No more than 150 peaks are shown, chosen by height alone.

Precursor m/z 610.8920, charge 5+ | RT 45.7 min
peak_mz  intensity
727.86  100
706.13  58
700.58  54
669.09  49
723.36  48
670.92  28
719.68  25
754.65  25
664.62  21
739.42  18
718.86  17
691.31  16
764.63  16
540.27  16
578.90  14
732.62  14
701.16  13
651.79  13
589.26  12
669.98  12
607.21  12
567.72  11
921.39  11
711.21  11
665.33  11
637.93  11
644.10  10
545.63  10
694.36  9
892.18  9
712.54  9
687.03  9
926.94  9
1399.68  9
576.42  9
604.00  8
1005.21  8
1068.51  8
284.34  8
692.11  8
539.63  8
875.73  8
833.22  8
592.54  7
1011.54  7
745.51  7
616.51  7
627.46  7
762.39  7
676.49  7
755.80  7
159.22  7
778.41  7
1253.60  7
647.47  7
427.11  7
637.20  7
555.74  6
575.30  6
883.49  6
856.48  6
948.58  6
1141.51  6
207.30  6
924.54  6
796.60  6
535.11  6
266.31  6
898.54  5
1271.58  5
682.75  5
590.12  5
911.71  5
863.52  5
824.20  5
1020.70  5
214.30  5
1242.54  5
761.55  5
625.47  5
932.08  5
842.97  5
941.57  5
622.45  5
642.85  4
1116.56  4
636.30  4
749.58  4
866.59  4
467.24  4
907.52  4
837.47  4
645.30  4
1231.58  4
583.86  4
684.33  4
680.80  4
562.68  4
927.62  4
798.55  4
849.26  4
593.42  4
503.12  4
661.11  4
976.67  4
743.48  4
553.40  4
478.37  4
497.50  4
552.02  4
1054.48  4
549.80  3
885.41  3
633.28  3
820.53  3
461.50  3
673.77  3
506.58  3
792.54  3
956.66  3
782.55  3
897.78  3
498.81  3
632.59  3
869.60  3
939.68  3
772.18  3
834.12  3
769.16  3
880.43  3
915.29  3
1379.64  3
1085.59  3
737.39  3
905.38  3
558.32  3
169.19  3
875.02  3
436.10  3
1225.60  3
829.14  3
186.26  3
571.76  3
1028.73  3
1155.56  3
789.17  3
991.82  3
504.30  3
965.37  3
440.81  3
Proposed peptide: GSSFSRFSWGGETHKPAYGSGKYYEHK
Conf.: very high, 99%
Also possible: -
Molecular formula: C139H192N38O41
Bonds covered: 9 of 26
Source protein: Myelin basic protein (MBP, A0ABM5GB13)
Position in protein: 301-327
Species: Pogona vitticeps
Assigned peaks: 576.42: y4+; 739.42: y5+; 924.54: y7+; 1068.51: y9+; 1231.58: y10+; 1399.68: y12+; 700.58: y12++; 764.63: y13++; 732.62: y19+++; 856.48: b8+; 578.90: b11++; 651.79: y11++ or y17+++; 159.22: W immonium

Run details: In terms of species, the sample is from Pogona vitticeps. Digestion: trypsin. Recorded on Orbitrap Fusion Lumos. Fragments were measured at unit resolution, so match them within 0.5 m/z.